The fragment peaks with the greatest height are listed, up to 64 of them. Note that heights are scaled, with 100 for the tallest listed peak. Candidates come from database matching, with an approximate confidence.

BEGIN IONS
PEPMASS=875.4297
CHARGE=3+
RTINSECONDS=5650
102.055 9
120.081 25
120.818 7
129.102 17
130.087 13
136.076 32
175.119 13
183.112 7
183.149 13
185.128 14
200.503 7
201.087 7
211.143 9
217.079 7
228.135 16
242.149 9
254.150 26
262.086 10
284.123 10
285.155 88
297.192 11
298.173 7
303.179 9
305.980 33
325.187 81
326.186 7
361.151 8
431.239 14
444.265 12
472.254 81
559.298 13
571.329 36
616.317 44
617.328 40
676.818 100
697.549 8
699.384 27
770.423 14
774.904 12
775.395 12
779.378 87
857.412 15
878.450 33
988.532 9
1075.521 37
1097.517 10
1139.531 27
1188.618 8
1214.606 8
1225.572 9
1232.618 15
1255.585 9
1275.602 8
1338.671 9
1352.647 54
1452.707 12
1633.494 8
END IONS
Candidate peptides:
1. [+26.0157]-IGGAFVQAESEVSAINM[+15.9949]VYGGAGAGAR (confidence 90%)
Modified residues: an acetaldehyde adduct on the N-terminus and oxidation on M17; Calculated mass: 2623.2701 Da; Error: -1.1 ppm; Explained intensity: 53%; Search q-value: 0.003; Protein: Ferredoxin/flavodoxin oxidoreductase,alpha subunit (CD630_01160, Q18CK8); Order taken from the database: I1-G3, E9-V12, S13-I15, N16-M17, G21-A22, G23-A24, G25-A26
Identified fragments:
  102.055 imm(E)
  120.081 imm(F)
  136.076 imm(Y)
  175.119 y1
  185.128 int(AI)
  201.087 int(AE)
  228.135 int(VQ)
  254.150 b3
  262.086 int(NM[+15.9949])
  297.192 a4
  303.179 y3
  325.187 b4
  431.239 y5
  444.265 a5
  472.254 b5
  559.298 y7
  571.329 b6
  616.317 y8
  699.384 b7
  770.423 b8
  779.378 y9
  878.450 y10
  1097.517 b11-18
  1139.531 y12
  1188.618 y13-64
  1214.606 b12

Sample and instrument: Organism(s): Clostridioides difficile 630. Experimental condition: strain: 630; material: spores; extract: total spore proteins, urea 8 M. Cleavage enzyme: trypsin. Instrument = Q Exactive HF; fragmentation = HCD.